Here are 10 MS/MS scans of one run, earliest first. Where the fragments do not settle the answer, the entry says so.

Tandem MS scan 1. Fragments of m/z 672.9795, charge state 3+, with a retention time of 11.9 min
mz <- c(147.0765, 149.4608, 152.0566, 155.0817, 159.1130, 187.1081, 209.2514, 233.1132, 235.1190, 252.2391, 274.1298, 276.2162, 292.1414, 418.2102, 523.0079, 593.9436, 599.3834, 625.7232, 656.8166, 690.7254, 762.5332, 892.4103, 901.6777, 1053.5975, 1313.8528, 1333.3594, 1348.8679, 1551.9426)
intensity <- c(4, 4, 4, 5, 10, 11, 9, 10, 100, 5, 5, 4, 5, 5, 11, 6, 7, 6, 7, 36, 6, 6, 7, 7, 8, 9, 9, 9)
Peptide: none found
Measured neutral mass: 2015.917 Da

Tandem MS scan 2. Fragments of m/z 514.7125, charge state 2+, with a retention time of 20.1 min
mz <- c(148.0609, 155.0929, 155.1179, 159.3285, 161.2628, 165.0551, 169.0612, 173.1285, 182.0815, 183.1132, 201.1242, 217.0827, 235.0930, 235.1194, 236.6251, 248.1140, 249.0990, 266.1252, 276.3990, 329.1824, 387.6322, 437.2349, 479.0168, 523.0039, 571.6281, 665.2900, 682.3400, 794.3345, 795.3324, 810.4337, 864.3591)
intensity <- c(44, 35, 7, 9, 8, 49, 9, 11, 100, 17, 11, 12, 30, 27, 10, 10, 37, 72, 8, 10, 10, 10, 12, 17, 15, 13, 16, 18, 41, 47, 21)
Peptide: no peptide assigned
Measured neutral mass: 1027.410 Da

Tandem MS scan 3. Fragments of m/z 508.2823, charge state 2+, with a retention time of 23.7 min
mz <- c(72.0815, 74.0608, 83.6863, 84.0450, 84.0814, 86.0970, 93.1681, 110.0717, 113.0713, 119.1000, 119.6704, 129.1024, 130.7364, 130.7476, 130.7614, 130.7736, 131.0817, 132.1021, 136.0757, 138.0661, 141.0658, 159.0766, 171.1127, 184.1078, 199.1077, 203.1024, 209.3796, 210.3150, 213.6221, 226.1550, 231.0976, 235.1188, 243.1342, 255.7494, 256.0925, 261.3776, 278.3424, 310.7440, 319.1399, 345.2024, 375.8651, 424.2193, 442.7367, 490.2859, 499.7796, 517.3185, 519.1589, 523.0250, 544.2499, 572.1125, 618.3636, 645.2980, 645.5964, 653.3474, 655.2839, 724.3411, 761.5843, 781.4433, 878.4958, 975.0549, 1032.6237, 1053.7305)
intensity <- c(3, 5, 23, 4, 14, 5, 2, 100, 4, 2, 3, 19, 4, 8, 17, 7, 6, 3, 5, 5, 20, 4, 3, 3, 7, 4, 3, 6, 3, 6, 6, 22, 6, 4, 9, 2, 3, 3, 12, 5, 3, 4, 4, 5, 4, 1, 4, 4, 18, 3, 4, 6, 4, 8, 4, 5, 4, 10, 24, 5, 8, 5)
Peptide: HPKYKTEL (90%)
Formula: C47H74N12O13
Share of listed intensity explained: 44%
Measured neutral mass: 1014.550 Da
Peak labels: 132.1021 is y1 +L | 490.2859 is y4 +KTE | 653.3474 is y5 +Y | 781.4433 is y6 +K | 878.4958 is y7 +P | 235.1188 is b2 +HP | 442.7367 is b7++ | 243.1342 is y2-H2O | 345.2024 is b3-H2O | 618.3636 is internal PKYKT | 74.0608 is imm. T | 84.0450 is imm. E-H2O | 84.0814 is imm. K-NH3 | 86.0970 is imm. L/I | 110.0717 is imm. H | 136.0757 is imm. Y

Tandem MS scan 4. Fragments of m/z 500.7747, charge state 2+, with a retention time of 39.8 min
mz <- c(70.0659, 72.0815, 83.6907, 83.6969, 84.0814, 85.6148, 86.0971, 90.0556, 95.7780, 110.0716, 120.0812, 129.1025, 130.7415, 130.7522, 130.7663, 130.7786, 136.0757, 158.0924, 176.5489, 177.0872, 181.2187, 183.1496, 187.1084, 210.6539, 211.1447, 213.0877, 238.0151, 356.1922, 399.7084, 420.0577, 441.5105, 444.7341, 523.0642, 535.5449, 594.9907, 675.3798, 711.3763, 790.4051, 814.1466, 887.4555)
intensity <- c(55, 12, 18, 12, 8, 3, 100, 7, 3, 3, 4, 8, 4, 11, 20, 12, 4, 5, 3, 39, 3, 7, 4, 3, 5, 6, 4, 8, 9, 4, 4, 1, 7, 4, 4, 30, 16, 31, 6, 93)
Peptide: IPDGRVSVSA (85%)
Formula: C42H73N13O15
Share of listed intensity explained: 67%
Measured neutral mass: 999.535 Da
Peak labels: 90.0556 is y1 +A | 177.0872 is y2 +S | 675.3798 is y7 | 790.4051 is y8 +D | 887.4555 is y9 +P | 211.1447 is b2 +IP | 183.1496 is a2 | 187.1084 is internal VS | 213.0877 is internal PD | 70.0659 is imm. P | 72.0815 is imm. V | 86.0971 is imm. L/I

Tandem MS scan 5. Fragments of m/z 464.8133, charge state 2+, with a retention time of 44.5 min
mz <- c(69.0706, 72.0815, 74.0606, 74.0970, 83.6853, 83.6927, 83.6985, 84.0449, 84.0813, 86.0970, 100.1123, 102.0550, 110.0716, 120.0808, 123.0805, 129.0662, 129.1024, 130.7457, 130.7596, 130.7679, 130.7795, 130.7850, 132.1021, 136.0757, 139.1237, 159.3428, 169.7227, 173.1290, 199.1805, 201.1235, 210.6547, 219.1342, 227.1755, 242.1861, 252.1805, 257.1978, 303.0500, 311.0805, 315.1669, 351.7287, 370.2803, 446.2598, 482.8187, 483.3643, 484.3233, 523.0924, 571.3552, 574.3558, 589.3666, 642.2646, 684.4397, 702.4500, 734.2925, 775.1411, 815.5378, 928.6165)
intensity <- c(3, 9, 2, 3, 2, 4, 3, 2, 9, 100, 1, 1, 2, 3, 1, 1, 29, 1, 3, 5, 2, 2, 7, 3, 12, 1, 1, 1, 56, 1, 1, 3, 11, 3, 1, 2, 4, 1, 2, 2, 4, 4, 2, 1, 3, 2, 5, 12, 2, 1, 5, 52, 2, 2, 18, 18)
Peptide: IIKKLGGSL (90%)
Formula: C43H81N11O11
Share of listed intensity explained: 72%
Measured neutral mass: 927.612 Da
Peak labels: 132.1021 is y1 +L | 219.1342 is y2 +S | 446.2598 is y5 +LGG | 574.3558 is y6 +K | 702.4500 is y7 +K | 351.7287 is y7++ | 815.5378 is y8 +I | 227.1755 is b2 +II | 483.3643 is b4 +KK | 242.1861 is b4++ | 201.1235 is y2-H2O | 315.1669 is y4-H2O | 684.4397 is y7-H2O | 199.1805 is a2 | 928.6165 is prec | 257.1978 is internal KK | 370.2803 is internal IKK | 84.0813 is imm. K-NH3 | 86.0970 is imm. L/I

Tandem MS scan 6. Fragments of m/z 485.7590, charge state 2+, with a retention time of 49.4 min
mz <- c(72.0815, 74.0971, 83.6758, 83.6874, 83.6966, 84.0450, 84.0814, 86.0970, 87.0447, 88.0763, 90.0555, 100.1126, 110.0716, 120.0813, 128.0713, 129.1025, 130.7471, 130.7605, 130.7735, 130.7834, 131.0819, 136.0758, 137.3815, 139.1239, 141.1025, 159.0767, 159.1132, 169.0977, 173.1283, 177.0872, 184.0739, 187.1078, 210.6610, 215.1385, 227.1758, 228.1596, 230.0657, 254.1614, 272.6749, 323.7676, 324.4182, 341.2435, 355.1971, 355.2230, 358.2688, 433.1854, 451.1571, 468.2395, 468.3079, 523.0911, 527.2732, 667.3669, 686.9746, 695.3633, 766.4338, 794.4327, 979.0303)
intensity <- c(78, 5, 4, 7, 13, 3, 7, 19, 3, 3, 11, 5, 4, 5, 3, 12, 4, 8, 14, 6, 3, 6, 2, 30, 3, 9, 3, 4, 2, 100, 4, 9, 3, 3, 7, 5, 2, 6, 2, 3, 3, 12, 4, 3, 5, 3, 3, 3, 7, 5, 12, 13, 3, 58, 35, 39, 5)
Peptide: RPWSPAVSA (90%)
Formula: C44H67N13O12
Share of listed intensity explained: 61%
Measured neutral mass: 969.503 Da
Peak labels: 90.0555 is y1 +A | 177.0872 is y2 +S | 254.1614 is b2 +RP | 527.2732 is b4 +WS | 695.3633 is b6 +PA | 794.4327 is b7 +V | 159.0767 is y2-H2O | 667.3669 is a6 | 766.4338 is a7 | 141.1025 is internal PA-CO | 159.1132 is internal VS-CO | 169.0977 is internal PA | 187.1078 is internal VS | 355.1971 is internal SPAV | 72.0815 is imm. V

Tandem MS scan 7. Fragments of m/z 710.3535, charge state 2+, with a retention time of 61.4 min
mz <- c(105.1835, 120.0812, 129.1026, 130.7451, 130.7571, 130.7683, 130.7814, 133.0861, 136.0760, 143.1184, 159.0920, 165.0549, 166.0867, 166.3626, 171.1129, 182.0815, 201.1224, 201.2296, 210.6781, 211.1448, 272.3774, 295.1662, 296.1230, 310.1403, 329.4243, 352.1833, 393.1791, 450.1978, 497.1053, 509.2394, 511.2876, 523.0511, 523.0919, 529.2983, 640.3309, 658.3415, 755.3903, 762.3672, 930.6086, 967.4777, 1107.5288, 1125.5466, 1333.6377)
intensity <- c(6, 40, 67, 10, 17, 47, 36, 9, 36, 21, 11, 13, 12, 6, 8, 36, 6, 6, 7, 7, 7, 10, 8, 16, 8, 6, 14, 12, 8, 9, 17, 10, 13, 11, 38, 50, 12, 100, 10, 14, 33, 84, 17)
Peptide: ESAKIEPPDTGLY (99%)
Formula: C63H98N14O23
Share of listed intensity explained: 54%
Measured neutral mass: 1418.692 Da
Peak labels: 182.0815 is y1 +Y | 295.1662 is y2 +L | 352.1833 is y3 +G | 762.3672 is y7 | 529.2983 is b5 | 658.3415 is b6 +E | 755.3903 is b7 +P | 967.4777 is b9 +PD | 1125.5466 is b11 +TG | 511.2876 is b5-H2O | 640.3309 is b6-H2O | 1107.5288 is b11-H2O | 143.1184 is internal GL-CO | 171.1129 is internal GL | 310.1403 is internal PPD | 136.0760 is imm. Y

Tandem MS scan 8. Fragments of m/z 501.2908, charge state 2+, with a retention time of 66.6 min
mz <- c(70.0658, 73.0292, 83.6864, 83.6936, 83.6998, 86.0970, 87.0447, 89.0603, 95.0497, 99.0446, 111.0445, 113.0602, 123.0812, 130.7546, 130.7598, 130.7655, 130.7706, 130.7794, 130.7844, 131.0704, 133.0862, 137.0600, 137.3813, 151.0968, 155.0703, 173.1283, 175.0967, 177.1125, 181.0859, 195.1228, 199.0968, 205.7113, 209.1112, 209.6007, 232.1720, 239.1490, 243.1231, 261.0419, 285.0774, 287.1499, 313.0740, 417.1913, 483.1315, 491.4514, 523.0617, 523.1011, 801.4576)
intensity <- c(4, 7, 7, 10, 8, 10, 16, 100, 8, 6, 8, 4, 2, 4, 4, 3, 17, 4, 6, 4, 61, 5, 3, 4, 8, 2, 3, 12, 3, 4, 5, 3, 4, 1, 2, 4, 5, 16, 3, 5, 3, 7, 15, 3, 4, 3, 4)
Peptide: no peptide assigned
Measured neutral mass: 1000.567 Da

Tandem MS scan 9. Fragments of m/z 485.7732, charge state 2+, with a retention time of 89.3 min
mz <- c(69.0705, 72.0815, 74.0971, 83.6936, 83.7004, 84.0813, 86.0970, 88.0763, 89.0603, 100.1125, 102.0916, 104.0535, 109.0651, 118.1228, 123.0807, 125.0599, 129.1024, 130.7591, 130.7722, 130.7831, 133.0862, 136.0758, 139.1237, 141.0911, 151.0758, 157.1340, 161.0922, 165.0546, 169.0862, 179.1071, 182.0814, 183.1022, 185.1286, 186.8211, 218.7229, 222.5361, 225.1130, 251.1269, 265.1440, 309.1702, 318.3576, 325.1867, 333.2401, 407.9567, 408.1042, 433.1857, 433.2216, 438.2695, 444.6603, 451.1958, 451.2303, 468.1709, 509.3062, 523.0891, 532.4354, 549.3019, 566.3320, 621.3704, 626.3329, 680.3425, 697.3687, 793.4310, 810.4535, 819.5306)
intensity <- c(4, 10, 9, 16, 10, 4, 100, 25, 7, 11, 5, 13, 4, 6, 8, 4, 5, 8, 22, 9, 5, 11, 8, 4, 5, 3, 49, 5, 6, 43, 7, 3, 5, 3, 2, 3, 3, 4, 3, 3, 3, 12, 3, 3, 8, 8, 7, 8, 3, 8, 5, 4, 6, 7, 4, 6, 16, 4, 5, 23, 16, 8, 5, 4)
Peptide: APLNLGMIAA (70%)
Measured neutral mass: 969.532 Da
Peak labels: 161.0922 is y2 +AA | 509.3062 is b5 | 566.3320 is b6 +G | 697.3687 is b7 +M | 810.4535 is b8 +I | 549.3019 is b6-NH3 | 680.3425 is b7-NH3 | 793.4310 is b8-NH3 | 325.1867 is internal PLN | 438.2695 is internal PLNL | 626.3329 is internal PLNLGM | 86.0970 is imm. L/I | 104.0535 is imm. M

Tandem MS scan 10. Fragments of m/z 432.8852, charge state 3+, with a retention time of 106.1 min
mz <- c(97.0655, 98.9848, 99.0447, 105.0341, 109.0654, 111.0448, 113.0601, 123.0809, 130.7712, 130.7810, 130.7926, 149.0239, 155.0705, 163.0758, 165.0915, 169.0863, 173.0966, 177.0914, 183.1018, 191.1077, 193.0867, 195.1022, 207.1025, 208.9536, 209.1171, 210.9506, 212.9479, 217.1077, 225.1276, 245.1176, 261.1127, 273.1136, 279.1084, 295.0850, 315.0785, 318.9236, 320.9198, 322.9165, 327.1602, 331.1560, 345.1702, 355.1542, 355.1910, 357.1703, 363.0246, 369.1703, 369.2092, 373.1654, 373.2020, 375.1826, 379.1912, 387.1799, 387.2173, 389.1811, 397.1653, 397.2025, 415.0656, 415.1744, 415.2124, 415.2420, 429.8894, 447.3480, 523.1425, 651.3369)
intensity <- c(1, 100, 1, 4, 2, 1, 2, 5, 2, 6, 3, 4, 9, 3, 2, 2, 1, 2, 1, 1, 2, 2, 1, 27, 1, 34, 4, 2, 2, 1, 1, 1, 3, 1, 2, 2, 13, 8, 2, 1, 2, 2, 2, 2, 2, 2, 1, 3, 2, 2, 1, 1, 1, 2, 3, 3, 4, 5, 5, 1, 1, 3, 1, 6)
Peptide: unidentified
Measured neutral mass: 1295.634 Da

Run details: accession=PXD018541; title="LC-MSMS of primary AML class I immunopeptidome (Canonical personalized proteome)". Species of origin: Homo sapiens. The sample: material: leukemic blasts; clinical group: acute myeloid leukemia; extract: MHC class I peptides. The analysis was done without digesting the sample with a protease. The instrument was Q Exactive HF.